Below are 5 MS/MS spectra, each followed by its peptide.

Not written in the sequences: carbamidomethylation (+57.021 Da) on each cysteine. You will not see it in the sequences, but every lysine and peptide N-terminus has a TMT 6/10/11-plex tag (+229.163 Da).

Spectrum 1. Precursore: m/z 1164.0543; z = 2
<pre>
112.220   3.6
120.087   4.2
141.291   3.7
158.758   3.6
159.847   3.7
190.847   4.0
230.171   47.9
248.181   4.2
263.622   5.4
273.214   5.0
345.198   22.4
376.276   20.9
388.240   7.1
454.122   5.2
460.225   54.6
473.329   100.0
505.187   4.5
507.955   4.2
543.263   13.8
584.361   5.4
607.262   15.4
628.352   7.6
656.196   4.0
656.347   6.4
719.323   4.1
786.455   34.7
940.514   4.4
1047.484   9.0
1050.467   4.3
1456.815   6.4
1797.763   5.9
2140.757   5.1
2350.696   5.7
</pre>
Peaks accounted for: 376.276 = y1, 473.329 = y2, 786.455 = y5, 345.198 = b1, 460.225 = b2, 607.262 = b3, 584.361 = y3-H2O, 543.263 = b3-CH4SO, 656.347 = b4-CH4SO, 1047.484 = b7-CH4SO, 230.171 = intact tag
Putative peptide: DDM(+15.99)IFEDCGNVPSEPK
Posterior probability: 90%
Chemical formula: C93[13C]8H157N21[15N]2O35S2
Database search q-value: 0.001
Protein match: Sodium/potassium-transporting ATPase subunit beta-1 (Atp1b1, P14094)
Organism: Mus musculus

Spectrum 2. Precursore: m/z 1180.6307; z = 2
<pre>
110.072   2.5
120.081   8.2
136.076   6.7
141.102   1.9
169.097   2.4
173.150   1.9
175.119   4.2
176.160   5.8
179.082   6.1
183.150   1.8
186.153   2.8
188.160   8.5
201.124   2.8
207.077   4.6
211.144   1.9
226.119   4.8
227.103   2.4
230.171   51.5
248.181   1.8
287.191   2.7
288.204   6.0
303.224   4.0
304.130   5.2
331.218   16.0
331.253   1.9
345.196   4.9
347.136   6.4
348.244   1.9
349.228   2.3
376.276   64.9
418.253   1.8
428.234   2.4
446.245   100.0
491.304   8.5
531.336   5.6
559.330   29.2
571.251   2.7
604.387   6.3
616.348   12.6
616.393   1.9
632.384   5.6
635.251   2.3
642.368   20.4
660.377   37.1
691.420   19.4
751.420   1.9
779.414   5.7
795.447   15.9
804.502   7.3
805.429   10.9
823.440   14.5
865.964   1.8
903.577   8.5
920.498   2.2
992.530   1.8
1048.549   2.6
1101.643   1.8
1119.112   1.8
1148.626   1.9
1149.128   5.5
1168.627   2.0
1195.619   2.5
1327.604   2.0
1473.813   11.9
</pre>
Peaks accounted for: 376.276 = y1, 491.304 = y2, 604.387 = y3, 691.420 = y4, 804.502 = y5, 903.577 = y6, 331.218 = b1, 446.245 = b2, 559.330 = b3, 660.377 = b4, 823.440 = b5, 920.498 = b6, 1048.549 = b8, 1195.619 = b9, 1101.643 = y8-CH4SO, 1473.813 = y12-CH4SO, 428.234 = b2-H2O, 642.368 = b4-H2O, 805.429 = b5-H2O, 303.224 = a1, 418.253 = a2, 531.336 = a3, 632.384 = a4, 795.447 = a5, 1148.626 = precursor-CH4SO++, 141.102 = internal PA-CO, 169.097 = internal PA, 201.124 = internal IS, 226.119 = internal PAG, 635.251 = internal PAGFM(+15.99)D, 120.081 = immonium F, 136.076 = immonium Y, 230.171 = intact tag
Putative peptide: TDITYPAGFM(+15.99)DVISIDK
Posterior probability: 99%
Chemical formula: C101[13C]8H172N20[15N]2O33S
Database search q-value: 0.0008
Protein match: Small ribosomal subunit protein eS4 (Rps4x, P62702)
Organism: Mus musculus

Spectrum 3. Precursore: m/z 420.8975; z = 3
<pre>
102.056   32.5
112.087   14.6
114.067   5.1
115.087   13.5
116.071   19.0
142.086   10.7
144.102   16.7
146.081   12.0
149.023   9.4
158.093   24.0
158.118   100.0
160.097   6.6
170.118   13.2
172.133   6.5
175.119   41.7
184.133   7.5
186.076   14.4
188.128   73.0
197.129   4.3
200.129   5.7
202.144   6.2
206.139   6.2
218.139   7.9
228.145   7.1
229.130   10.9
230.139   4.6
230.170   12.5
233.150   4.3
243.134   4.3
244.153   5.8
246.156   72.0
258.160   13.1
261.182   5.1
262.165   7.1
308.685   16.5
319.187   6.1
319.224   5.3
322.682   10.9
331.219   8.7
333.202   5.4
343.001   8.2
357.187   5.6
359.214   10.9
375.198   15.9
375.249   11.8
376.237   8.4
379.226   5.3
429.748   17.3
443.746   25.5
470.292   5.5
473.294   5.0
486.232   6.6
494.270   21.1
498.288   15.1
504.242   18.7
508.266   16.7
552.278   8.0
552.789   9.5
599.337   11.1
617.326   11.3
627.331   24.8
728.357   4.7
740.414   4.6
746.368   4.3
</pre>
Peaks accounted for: 175.119 = y1, 246.156 = y2, 375.198 = y3, 504.242 = y4, 617.326 = y5, 746.368 = y6, 359.214 = b1, 258.160 = b2++, 322.682 = b3++, 379.226 = b4++, 443.746 = b5++, 508.266 = b6++, 158.093 = y1-NH3, 228.145 = y2-H2O, 229.130 = y2-NH3, 357.187 = y3-H2O, 486.232 = y4-H2O, 728.357 = y6-H2O, 498.288 = b2-NH3, 627.331 = b3-NH3, 740.414 = b4-NH3, 331.219 = a1, 102.056 = immonium E, 112.087 = immonium R-NH3, 230.170 = intact tag
Putative peptide: ERELEEAR
Posterior probability: 99%
Chemical formula: C49[13C]4H90N15[15N]O19
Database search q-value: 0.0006

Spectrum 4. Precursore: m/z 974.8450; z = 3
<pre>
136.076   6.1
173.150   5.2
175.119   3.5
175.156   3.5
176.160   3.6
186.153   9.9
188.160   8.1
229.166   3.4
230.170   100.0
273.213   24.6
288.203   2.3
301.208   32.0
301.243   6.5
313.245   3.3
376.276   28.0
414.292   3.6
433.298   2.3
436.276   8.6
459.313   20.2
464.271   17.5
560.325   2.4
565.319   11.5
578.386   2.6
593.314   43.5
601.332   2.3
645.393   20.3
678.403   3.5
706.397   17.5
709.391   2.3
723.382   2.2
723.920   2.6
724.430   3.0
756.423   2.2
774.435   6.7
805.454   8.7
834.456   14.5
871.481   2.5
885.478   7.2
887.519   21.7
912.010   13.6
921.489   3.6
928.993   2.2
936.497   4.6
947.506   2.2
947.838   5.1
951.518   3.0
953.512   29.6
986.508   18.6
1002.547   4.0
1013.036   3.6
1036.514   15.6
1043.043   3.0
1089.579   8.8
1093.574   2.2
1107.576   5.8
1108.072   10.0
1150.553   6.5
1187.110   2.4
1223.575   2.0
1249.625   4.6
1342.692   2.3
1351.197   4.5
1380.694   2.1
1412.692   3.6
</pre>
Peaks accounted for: 376.276 = y1, 709.391 = y3, 951.518 = y5, 301.208 = b1, 464.271 = b2, 593.314 = b3, 706.397 = b4, 834.456 = b5, 921.489 = b6, 1036.514 = b7, 1150.553 = b8, 1249.625 = b9, 1412.692 = b10, 885.478 = b11++, 928.993 = b12++, 986.508 = b13++, 1043.043 = b14++, 1107.576 = b15++, 459.313 = y2-CH4SO, 645.393 = y3-CH4SO, 774.435 = y4-CH4SO, 887.519 = y5-CH4SO, 1002.547 = y6-CH4SO, 1089.579 = y7-CH4SO, 273.213 = a1, 436.276 = a2, 565.319 = a3, 678.403 = a4, 953.512 = precursor-CH4SO+++, 560.325 = internal KSD, 136.076 = immonium Y, 230.170 = intact tag, 1108.072 = b15++ isotope
Putative peptide: AYELQSDNVYKSDLEWM(+15.99)K
Posterior probability: 98%
Chemical formula: C123[13C]12H207N26[15N]3O40S
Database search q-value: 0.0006
Protein match: Nebulin (Neb, A0A571BF58)
Organism: Mus musculus

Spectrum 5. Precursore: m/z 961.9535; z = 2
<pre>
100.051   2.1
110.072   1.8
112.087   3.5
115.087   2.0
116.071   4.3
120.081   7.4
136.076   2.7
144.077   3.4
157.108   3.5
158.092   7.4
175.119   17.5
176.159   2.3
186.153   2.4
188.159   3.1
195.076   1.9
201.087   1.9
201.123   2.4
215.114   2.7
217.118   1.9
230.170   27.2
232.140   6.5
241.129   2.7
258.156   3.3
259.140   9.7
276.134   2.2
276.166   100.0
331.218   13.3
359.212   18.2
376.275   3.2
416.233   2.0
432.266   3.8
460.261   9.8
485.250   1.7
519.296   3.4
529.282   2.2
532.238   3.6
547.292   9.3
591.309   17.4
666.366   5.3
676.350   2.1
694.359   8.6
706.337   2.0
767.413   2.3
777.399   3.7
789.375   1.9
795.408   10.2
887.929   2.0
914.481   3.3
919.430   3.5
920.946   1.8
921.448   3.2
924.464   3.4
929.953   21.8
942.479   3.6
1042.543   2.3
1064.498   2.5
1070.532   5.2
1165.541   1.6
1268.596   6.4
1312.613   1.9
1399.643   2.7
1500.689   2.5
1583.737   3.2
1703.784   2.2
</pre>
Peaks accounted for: 175.119 = y1, 276.166 = y2, 591.309 = y5, 706.337 = y6, 359.212 = b1, 460.261 = b2, 547.292 = b3, 694.359 = b4, 795.408 = b5, 942.479 = b6, 1070.532 = b7, 157.108 = y1-H2O, 158.092 = y1-NH3, 258.156 = y2-H2O, 259.140 = y2-NH3, 789.375 = y7-CH4SO, 1064.498 = y9-CH4SO, 1165.541 = y10-CH4SO, 1312.613 = y11-CH4SO, 1399.643 = y12-CH4SO, 1500.689 = y13-CH4SO, 529.282 = b3-H2O, 676.350 = b4-H2O, 777.399 = b5-H2O, 924.464 = b6-H2O, 1268.596 = b9-CH4SO, 1583.737 = b12-CH4SO, 331.218 = a1, 432.266 = a2, 519.296 = a3, 666.366 = a4, 767.413 = a5, 914.481 = a6, 1042.543 = a7, 929.953 = precursor-CH4SO++, 201.123 = internal LS, 276.134 = internal FQ, 112.087 = immonium R-NH3, 120.081 = immonium F, 230.170 = intact tag
Putative peptide: ETSFTFQM(+15.99)DLSDTR
Posterior probability: 99%
Chemical formula: C79[13C]4H128N19[15N]O30S
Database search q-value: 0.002
Protein match: Synemin (Synm, Q70IV5)
Organism: Mus musculus

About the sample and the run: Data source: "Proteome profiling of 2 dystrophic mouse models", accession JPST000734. Sample organism: Mus musculus. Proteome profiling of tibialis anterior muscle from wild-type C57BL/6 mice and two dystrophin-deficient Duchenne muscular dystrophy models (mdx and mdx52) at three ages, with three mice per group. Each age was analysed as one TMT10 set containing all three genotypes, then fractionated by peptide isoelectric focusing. Cleavage enzyme: trypsin. These are HCD spectra acquired on Q Exactive.